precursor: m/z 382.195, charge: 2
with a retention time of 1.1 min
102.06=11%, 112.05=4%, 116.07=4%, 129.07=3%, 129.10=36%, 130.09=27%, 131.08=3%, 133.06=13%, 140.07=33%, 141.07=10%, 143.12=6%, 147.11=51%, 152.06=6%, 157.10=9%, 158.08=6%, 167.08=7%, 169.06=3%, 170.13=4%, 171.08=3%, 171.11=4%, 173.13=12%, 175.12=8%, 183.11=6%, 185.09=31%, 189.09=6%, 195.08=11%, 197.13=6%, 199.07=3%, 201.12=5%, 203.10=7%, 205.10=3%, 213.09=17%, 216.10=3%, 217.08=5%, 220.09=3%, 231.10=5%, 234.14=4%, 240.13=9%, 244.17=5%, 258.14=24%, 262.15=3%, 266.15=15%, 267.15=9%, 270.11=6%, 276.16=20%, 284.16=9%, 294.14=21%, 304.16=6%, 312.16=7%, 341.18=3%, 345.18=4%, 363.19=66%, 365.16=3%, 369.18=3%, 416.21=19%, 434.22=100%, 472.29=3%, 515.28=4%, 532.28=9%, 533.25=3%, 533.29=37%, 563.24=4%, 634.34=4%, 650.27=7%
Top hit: ETVASEK [99%]
Modified residues: none; Formula: C31H54N8O14; Matched intensity: 64%
Fragment ions: 102.06 = a1, 129.10 = y1-H2O, 130.09 = y1-NH3, 143.12 = internal VA-CO, 147.11 = y1, 171.11 = internal VA, 173.13 = internal TV-CO, 183.11 = internal TV-H2O, 189.09 = internal SE-CO, 199.07 = internal SE-H2O, 201.12 = internal TV, 203.10 = a2, 213.09 = b2-H2O, 217.08 = internal SE, 231.10 = b2, 258.14 = y2-H2O, 267.15 = y5 2+, 276.16 = y2, 312.16 = b3-H2O, 345.18 = y3-H2O, 363.19 = y3, 416.21 = y4-H2O, 434.22 = y4, 515.28 = y5-H2O, 533.29 = y5, 634.34 = y6

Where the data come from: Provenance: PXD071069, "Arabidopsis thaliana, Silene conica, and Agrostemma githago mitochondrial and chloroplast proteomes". Sample conditions: organism: Arabidopsis thaliana; strain: Col-0; material: purified chloroplasts from rosette leaves; time: about 9 weeks after sowing; medium: potting mix, short day (10 h light); extract: PreOmics iST lysis, S-trap tryptic digest. Digestion enzyme: trypsin. Spectra from Q Exactive HF, fragmentation method HCD.